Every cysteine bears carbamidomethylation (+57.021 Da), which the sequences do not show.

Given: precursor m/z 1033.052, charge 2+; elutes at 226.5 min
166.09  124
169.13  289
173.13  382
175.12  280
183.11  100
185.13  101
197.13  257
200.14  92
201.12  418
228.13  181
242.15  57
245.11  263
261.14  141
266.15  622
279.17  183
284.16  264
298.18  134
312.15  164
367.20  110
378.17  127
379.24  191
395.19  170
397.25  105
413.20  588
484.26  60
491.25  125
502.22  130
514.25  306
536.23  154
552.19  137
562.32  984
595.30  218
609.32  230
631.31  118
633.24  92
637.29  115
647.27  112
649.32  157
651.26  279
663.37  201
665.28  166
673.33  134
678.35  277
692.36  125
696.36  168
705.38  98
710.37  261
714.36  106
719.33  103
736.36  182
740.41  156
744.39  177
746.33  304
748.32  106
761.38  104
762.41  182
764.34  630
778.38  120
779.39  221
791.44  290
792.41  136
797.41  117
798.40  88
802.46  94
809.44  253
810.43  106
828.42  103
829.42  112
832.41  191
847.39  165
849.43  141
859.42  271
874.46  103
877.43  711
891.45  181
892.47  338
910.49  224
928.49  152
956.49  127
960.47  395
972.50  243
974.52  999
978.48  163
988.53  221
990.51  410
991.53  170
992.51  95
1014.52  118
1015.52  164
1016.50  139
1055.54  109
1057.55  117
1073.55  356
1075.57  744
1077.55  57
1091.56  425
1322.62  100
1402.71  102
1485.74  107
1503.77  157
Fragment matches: y1 = 166.09, a2 = 201.12, int. PVS-H2O = 266.15, y2 = 279.17, int. PVS = 284.16, int. TPV = 298.18, int. PVD = 312.15, int. DYV = 378.17, int. PVSL = 397.25, int. TPVD = 413.20, int. DYVL = 491.25, b5 = 502.22, y5 = 562.32, int. PVDTPV = 609.32, a6 = 637.29, b6-H2O = 647.27, y6 = 663.37, b6 = 665.28, b7-H2O = 746.33, b7 = 764.34, b8-H2O = 859.42, b8 = 877.43, b9-H2O = 972.50, y9 = 974.52, b9 = 990.51, y10-H2O = 1057.55, b10-H2O = 1073.55, y10 = 1075.57, b10 = 1091.56, b13 = 1402.71, b14-H2O = 1485.74, b14 = 1503.77
Likeliest peptide: LDGTDYVLLTPVDTPVSLF (90%)
Modifications: none
Chemical formula: C96H149N19O31
Calculated mass: 2064.0667 Da
Explained intensity: 48%
Cleavages seen: 10 of 18
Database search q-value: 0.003
Precursor neutral mass: 2064.089 Da
Peptide ends: one end was not made by the enzyme
Order not shown by the fragments: L1-D5, P11-D13, P15-S17

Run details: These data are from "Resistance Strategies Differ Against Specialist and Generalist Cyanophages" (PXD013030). Proteins were cut into peptides with trypsin. Run on Q Exactive, fragmented with HCD.